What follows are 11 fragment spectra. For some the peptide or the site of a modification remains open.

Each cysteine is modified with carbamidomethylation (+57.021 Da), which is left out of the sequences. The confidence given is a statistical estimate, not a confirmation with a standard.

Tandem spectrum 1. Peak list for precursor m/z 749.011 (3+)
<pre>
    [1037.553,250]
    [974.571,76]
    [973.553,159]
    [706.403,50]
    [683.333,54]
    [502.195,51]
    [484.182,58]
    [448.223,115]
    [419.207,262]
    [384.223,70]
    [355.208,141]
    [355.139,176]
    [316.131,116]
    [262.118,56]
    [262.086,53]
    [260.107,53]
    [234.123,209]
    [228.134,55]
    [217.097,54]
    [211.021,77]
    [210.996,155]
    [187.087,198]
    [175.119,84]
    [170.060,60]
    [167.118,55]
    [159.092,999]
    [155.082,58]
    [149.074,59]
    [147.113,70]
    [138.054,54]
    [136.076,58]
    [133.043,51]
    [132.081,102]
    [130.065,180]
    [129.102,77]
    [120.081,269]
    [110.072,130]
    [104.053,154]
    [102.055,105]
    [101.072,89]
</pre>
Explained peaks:
101.072  immonium Q
102.055  a1
104.053  immonium M
110.072  immonium H
133.043  immonium C(cam)
155.082  int(PG)
159.092  immonium W
175.119  y1
228.134  int(VQ)
262.086  int(TC)
316.131  int(WE)
355.139  b3-H2O
355.208  y3-CH4SO
419.207  y3
484.182  b4-H2O
502.195  b4
706.403  y6-CH4SO
973.553  y9-CH4SO
1037.553  y9
Candidates, best first:
#1 EGWEVQTCAM[+15.9949]PGITHIPM[+15.9949]R	weak

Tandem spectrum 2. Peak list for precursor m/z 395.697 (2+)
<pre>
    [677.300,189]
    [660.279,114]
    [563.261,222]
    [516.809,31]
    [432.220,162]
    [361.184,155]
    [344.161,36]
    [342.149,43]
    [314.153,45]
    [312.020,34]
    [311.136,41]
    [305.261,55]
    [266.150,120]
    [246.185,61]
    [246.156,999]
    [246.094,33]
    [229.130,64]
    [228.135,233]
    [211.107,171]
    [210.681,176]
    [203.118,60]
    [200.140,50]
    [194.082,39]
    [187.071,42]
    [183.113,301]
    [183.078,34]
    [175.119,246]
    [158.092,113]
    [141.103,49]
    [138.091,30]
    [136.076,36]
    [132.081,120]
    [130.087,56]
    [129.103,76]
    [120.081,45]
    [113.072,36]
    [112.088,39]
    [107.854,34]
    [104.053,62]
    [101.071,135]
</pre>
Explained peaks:
104.053  immonium M
112.088  immonium R-NH3
158.092  y1-NH3
175.119  y1
187.071  int(AD)
200.140  a2
211.107  b2-NH3
228.135  b2
229.130  y2-NH3
246.156  y2
342.149  b3-NH3
361.184  y3
432.220  y4
563.261  y5
660.279  y6-NH3
677.300  y6
Candidates, best first:
#1 LNMADAR	very strong
Formula: C31H55N11O11S
Protein's organism: Cupriavidus necator

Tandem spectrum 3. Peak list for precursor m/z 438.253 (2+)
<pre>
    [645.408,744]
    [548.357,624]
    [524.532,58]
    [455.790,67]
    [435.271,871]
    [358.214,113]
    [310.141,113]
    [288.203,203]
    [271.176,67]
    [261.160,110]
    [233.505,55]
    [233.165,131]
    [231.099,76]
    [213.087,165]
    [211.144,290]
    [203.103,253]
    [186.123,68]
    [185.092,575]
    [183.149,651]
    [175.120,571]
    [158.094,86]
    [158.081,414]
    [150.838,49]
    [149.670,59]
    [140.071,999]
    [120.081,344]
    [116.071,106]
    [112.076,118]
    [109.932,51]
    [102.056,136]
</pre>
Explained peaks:
102.056  a1
120.081  immonium F
158.094  y1-NH3
175.120  y1
183.149  int(PL-CO)
203.103  a2
211.144  int(PL)
213.087  b2-H2O
231.099  b2
233.165  int(LF-CO)
261.160  int(LF)
271.176  y2-NH3
288.203  y2
310.141  b3-H2O
358.214  int(PLF)
435.271  y3
548.357  y4
645.408  y5
Candidates, best first:
#1 ETPLFIR	very strong
Formula: C41H66N10O11
Protein's organism: Cupriavidus necator

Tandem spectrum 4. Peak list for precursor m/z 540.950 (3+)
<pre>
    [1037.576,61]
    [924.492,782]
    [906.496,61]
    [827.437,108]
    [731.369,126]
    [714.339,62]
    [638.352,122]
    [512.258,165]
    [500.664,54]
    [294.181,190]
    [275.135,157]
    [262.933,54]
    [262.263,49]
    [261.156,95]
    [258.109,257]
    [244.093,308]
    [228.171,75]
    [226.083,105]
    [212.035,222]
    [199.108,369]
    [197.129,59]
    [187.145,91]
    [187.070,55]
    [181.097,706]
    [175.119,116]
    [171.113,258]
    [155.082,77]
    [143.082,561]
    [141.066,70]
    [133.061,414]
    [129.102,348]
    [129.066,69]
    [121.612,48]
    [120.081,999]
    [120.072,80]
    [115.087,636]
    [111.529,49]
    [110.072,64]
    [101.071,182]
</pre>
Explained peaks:
101.071  immonium Q
110.072  immonium H
115.087  a2
143.082  b2
175.119  y1
258.109  b3
512.258  y4
731.369  y13-NH3(2+)
827.437  y7
924.492  y8
1037.576  y9
Candidates, best first:
#1 AADQPTLPTTIAHER	very strong
Formula: C69H113N21O24

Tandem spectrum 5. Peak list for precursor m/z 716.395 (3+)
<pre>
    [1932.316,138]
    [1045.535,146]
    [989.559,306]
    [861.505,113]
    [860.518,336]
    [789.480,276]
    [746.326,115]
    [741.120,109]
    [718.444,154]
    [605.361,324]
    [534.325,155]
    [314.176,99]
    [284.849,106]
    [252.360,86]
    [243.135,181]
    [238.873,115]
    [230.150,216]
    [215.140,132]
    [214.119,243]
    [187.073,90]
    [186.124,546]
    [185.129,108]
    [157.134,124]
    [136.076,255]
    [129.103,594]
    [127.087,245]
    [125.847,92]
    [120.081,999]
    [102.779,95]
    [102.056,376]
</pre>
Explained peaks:
102.056  immonium E
120.081  immonium F
129.103  y1-H2O
157.134  int(AL-CO)
185.129  int(AL)
186.124  a2
214.119  b2
215.140  int(LE-CO)
230.150  int(TK)
243.135  int(LE)
534.325  y5
605.361  y6
718.444  y7
789.480  y8
860.518  y9
989.559  y10
1045.535  b10
Candidates, best first:
#1 NVDKDVVFGALEAALASATKK	strong
Formula: C95H159N25O31
Protein's organism: Cupriavidus necator

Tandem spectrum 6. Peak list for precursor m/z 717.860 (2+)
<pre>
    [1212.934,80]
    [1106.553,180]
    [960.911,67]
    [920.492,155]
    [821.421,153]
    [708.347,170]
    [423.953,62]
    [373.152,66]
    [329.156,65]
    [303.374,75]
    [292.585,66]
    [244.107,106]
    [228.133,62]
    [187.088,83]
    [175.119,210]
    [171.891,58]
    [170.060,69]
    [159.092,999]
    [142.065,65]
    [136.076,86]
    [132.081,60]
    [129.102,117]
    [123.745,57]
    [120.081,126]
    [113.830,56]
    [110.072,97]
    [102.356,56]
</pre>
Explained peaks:
136.076  immonium Y
159.092  immonium W
175.119  y1
228.133  int(IN)
244.107  int(WG)
329.156  b3
373.152  int(WGE)
708.347  y5
821.421  y6
920.492  y7
1106.553  y9
Candidates, best first:
#1 AAWGEVINQYQR	strong
Formula: C64H95N19O19
Protein's organism: Cupriavidus necator

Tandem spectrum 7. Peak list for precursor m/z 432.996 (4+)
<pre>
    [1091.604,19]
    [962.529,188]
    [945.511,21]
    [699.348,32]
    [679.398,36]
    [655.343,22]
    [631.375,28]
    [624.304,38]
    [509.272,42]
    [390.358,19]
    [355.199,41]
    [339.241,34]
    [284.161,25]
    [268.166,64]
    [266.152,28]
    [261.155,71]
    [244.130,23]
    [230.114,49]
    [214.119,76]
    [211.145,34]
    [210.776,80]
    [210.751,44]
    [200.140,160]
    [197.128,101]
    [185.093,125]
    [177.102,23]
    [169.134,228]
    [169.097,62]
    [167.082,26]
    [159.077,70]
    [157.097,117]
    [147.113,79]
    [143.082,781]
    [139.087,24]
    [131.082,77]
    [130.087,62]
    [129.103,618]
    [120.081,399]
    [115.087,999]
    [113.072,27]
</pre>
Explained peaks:
115.087  a2
120.081  immonium F
129.103  y1-H2O
130.087  y1-NH3
131.082  y2(2+)
143.082  b2
147.113  y1
157.097  int(SP-CO)
159.077  int(AS)
167.082  int(SP-H2O)
169.134  int(PV-CO)
185.093  int(SP)
197.128  int(PV)
200.140  int(AK)
211.145  int(PL)
214.119  b3
230.114  int(AAS)
244.130  y2-NH3
261.155  y2
266.152  int(SPV-H2O)
268.166  int(PVA)
284.161  int(SPV)
339.241  int(KPL)
355.199  int(ASPV)
509.272  y4
624.304  y5
679.398  y12(2+)
945.511  y8-NH3
962.529  y8
Candidates, best first:
#1 AAAASPVAKPLKDTFNK	very strong
Formula: C78H129N21O23
Protein's organism: Cupriavidus necator

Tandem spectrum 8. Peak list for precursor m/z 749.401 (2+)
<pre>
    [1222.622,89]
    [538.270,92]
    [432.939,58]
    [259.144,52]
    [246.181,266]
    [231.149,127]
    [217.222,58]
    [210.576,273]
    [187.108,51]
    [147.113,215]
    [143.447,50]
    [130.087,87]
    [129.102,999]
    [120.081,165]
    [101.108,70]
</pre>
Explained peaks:
101.108  a1
120.081  immonium F
129.102  y1-H2O
130.087  y1-NH3
147.113  y1
246.181  y2
259.144  b2-NH3
538.270  b4
1222.622  y10
Candidates, best first:
#1 KFFDITKEQDVK	strong
Formula: C69H108N16O21
Protein's organism: Cupriavidus necator

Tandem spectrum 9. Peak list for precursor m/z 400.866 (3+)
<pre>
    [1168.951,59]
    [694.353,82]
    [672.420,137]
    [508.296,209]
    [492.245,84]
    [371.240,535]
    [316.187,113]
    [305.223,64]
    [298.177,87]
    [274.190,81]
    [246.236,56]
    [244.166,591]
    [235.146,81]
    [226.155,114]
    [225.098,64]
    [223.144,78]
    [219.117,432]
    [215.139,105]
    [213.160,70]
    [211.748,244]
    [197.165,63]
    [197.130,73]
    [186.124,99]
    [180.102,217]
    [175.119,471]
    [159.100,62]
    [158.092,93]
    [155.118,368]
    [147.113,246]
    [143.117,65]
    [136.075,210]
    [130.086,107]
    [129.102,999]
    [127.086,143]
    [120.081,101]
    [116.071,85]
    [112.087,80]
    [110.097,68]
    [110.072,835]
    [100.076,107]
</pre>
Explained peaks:
110.072  immonium H
112.087  immonium R-NH3
158.092  y1-NH3
175.119  y1
186.124  y3(2+)
219.117  a2
274.190  y2
371.240  y3
508.296  y4
694.353  y6
Candidates, best first:
#1 M[+15.9949]VLM[+15.9949]ADHPVR	very strong
Formula: C50H85N15O15S2
Protein's organism: Cupriavidus necator

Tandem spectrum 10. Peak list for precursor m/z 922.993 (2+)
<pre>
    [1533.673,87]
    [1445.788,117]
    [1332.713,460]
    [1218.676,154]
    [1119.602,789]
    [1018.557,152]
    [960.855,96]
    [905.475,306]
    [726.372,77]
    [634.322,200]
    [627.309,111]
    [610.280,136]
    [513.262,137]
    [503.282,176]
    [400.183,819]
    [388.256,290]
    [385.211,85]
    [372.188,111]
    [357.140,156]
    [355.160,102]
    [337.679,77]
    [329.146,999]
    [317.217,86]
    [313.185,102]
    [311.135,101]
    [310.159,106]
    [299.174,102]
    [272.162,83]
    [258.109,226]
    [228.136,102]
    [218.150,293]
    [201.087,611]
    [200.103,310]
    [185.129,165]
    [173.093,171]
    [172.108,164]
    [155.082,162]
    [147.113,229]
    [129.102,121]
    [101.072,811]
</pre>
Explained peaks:
101.072  immonium Q
129.102  y1-H2O
147.113  y1
172.108  int(QA-CO)
173.093  a2
185.129  int(AL)
200.103  int(QA)
201.087  b2
218.150  y2
228.136  int(LN)
258.109  int(EQ)
272.162  int(LSA)
311.135  b3-H2O
313.185  int(QAL)
317.217  y3
329.146  b3
372.188  a4
388.256  y4
400.183  b4
503.282  y5
513.262  b5
610.280  b6-NH3
627.309  b6
634.322  y6
726.372  b7
905.475  y9
1018.557  y10
1119.602  y11
1218.676  y12
1332.713  y13
1445.788  y14
Candidates, best first:
#1 AEQALNVTLSAIMDAVAK	very strong
Formula: C79H137N21O27S
Protein's organism: Cupriavidus necator

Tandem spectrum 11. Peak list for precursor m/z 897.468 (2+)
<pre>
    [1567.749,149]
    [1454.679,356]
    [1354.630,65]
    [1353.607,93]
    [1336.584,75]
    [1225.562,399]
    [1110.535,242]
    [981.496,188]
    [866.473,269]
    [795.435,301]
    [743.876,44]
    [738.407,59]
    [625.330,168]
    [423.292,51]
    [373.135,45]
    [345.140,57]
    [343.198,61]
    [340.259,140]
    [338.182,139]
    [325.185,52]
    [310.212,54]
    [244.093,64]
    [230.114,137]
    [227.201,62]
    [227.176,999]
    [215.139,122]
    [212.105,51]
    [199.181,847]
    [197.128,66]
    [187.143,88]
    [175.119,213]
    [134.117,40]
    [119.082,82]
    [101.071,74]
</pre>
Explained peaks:
101.071  immonium Q
175.119  y1
187.143  int(LT-CO)
197.128  int(LT-H2O)
199.181  a2
215.139  int(LT)
227.176  b2
230.114  int(TQ)
244.093  int(QD)
325.185  int(LTQ-H2O)
338.182  y2
340.259  b3
343.198  int(LTQ)
345.140  int(TQD)
373.135  int(QDE)
423.292  b4-H2O
625.330  y5
738.407  y6
795.435  y7
866.473  y8
981.496  y9
1110.535  y10
1225.562  y11
1336.584  y12-NH3
1353.607  y12
1454.679  y13
1567.749  y14
Candidates, best first:
#1 ILLTQDEDAGLSTVYR	very strong
Formula: C78H128N20O28
Protein's organism: Cupriavidus necator

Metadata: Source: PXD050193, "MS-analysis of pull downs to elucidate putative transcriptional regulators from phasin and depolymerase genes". Material from Cupriavidus necator H16 was analysed. Enzyme: trypsin. The instrument was Q Exactive HF. Fragment m/z values are singly charged equivalents where a charge could be assigned, and as recorded otherwise.